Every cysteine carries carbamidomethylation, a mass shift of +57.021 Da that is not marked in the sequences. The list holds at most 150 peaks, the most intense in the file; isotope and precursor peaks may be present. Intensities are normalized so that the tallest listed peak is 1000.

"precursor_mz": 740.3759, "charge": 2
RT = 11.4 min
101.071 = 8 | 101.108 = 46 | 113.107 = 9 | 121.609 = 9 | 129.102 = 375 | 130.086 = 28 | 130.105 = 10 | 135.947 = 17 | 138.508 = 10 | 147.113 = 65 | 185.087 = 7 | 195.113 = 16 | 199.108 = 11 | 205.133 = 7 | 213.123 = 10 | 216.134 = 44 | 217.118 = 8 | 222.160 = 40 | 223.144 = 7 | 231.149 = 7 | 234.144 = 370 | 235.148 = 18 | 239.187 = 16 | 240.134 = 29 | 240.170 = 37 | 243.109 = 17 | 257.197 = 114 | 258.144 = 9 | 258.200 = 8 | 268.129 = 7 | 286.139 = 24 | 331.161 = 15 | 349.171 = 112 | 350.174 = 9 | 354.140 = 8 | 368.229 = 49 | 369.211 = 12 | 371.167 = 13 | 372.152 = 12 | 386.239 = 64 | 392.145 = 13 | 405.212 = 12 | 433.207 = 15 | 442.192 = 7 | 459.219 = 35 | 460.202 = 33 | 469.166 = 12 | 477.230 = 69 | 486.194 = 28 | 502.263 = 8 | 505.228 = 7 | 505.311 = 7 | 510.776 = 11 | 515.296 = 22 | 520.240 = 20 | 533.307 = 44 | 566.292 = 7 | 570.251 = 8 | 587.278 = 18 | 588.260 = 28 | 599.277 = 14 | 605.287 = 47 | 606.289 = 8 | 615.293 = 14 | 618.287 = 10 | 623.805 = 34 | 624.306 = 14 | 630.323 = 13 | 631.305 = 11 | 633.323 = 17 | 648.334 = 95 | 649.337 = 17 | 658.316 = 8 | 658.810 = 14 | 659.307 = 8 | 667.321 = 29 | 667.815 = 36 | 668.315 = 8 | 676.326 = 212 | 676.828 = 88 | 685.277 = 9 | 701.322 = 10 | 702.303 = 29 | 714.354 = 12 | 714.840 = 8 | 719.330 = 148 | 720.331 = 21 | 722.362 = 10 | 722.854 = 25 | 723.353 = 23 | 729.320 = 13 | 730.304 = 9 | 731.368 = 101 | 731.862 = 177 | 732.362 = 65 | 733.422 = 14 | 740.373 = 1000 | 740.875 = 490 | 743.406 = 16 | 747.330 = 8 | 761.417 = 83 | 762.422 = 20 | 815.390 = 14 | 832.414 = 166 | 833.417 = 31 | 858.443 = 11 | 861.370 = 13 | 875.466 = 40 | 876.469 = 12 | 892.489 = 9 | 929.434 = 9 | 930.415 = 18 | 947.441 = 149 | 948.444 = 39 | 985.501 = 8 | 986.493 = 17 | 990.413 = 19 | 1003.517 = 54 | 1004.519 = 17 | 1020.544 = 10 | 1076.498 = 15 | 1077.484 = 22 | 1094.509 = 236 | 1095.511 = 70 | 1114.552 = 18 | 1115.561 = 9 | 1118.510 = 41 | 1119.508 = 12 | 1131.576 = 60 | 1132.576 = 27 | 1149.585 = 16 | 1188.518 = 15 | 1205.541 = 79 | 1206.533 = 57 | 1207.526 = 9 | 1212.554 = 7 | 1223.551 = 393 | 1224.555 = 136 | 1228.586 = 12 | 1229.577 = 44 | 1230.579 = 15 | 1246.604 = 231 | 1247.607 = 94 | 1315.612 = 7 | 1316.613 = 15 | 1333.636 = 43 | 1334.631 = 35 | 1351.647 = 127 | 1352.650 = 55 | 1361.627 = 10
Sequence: KKEFDINQQN(deam)SK
Reliability: confident, 99%
PTMs: deamidation on N10; Formula: C63H102N18O23; Precursor error: +0.5 ppm; Share of listed intensity explained: 92%; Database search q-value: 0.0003; Species: Homo sapiens; Measured neutral mass: 1478.737 Da; Stretches of unproven order: none
Peak identities: 101.071 Q immonium; 101.108 a1+; 129.102 y1-H2O+; 130.086 y1-NH3+; 130.105 y1-H2O+ isotope; 147.113 y1+; 216.134 y2-H2O+; 217.118 y2-NH3+; 234.144 y2+; 235.148 y2+ isotope; 239.187 b2-H2O+; 240.134 internal KE-H2O; 240.170 b2-NH3+; 243.109 internal NQ; 257.197 b2+; 258.144 internal KE; 258.200 b2+ isotope; 331.161 y3-H2O+; 349.171 y3+; 350.174 y3+ isotope; 368.229 b3-H2O+; 369.211 b3-NH3+; 371.167 internal NQQ; 372.152 internal QQN(deam); 386.239 b3+; 392.145 internal EFD; 405.212 internal KEF; 459.219 y4-H2O+; 460.202 y4-NH3+; 477.230 y4+; 486.194 internal NQQN(deam); 502.263 b8++; 505.228 internal EFDI; 505.311 a4+; 515.296 b4-H2O+; 520.240 internal KEFD; 533.307 b4+; 566.292 b9++; 587.278 y5-H2O+; 588.260 y5-NH3+; 605.287 y5+; 606.289 y5+ isotope; 615.293 b10-NH3++; 623.805 b10++; 624.306 b10++ isotope; 630.323 b5-H2O+; 631.305 b5-NH3+; 648.334 b5+; 649.337 b5+ isotope; 658.316 b11-H2O++; 658.810 b11-NH3++; 659.307 b11-NH3++ isotope; 667.321 b11++; 667.815 y11-NH3++; 668.315 y11-NH3++ isotope; 676.326 y11++; 676.828 y11++ isotope; 701.322 y6-H2O+; 702.303 y6-NH3+; 719.330 y6+; 720.331 y6+ isotope; 731.368 precursor-H2O++; 731.862 precursor-NH3++; 732.362 precursor-NH3++ isotope; 733.422 a6+; 740.373 precursor++; 740.875 precursor++ isotope; 743.406 b6-H2O+; 761.417 b6+; 762.422 b6+ isotope; 815.390 y7-NH3+; 832.414 y7+; 833.417 y7+ isotope; 875.466 b7+; 876.469 b7+ isotope; 929.434 y8-H2O+; 930.415 y8-NH3+; 947.441 y8+; 948.444 y8+ isotope; 985.501 b8-H2O+; 986.493 b8-NH3+; 1003.517 b8+; 1004.519 b8+ isotope; 1076.498 y9-H2O+; 1077.484 y9-NH3+; 1094.509 y9+; 1095.511 y9+ isotope; 1114.552 b9-NH3+; 1115.561 b9-NH3+ isotope; 1131.576 b9+; 1132.576 b9+ isotope; 1205.541 y10-H2O+; 1223.551 y10+; 1224.555 y10+ isotope; 1228.586 b10-H2O+; 1229.577 b10-NH3+; 1230.579 b10-NH3+ isotope; 1246.604 b10+; 1247.607 b10+ isotope; 1316.613 b11-NH3+; 1333.636 b11+; 1334.631 b11+ isotope; 1351.647 y11+; 1352.650 y11+ isotope

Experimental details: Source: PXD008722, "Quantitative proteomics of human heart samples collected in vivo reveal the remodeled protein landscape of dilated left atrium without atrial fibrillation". Source species: Homo sapiens. Deep label-free proteomics of cardiac biopsies taken during mitral valve surgery from patients with mitral valve regurgitation and dilated left atrium but no atrial fibrillation, comparing right atrium, left atrium and left ventricle. These runs cover only right atrial biopsies from three individuals, each pre-fractionated into 12 high-pH fractions. Sample details: material: right atrium biopsy; clinical group: mitral valve regurgitation; fraction: 2. Protein digestion was performed with trypsin. Mass spectrometer: Q Exactive. Fragmentation method: HCD.